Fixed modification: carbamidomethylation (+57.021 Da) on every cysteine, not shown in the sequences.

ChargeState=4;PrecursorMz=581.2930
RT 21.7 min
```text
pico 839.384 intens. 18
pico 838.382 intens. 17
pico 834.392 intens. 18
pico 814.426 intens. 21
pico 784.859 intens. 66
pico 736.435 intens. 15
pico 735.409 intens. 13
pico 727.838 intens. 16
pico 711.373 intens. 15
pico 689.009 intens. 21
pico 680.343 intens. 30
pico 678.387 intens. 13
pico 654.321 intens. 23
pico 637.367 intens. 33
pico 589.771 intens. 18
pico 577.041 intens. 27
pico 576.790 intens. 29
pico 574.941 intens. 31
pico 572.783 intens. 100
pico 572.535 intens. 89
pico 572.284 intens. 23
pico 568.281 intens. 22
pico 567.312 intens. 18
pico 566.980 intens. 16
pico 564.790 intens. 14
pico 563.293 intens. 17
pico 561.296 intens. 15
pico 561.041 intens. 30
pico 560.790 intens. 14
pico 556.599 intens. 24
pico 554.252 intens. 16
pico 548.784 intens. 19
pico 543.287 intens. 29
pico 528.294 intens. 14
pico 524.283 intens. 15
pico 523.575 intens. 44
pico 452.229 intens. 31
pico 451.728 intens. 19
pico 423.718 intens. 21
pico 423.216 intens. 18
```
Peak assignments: 784.859 (y13²⁺), 523.575 (y13³⁺), 637.367 (b6-H2O), 576.790 (precursor-H2O⁴⁺), 577.041 (precursor-NH3⁴⁺), 556.599 (y14³⁺), 654.321 (y11²⁺), 689.009 (y18³⁺), 834.392 (y14²⁺), 727.838 (y12²⁺), 524.283 (y4), 736.435 (b7-H2O)
Match: EKVNALVNM[Oxidation]NTSHTKDVSRY, 0.90
Modified residues: oxidation on M9 | Mass error: -0.2 ppm | Protein: Clathrin light chain (CHLRE_03g155650v5, A8J7K1) | Location: 191-210 | Species: Chlamydomonas reinhardtii

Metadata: organism=Chlamydomonas reinhardtii. Recorded for this sample: run type: fraction series; strain: UTEX 90; material: whole-cell native extract; treatment: DSSO crosslinking (0.5 mM, 1 hour); extract: size exclusion chromatography fraction of native extract; fraction: SEC fraction 6. The proteins were cleaved with chymotrypsin. Instrument: Orbitrap Fusion Lumos (fragmentation by CID).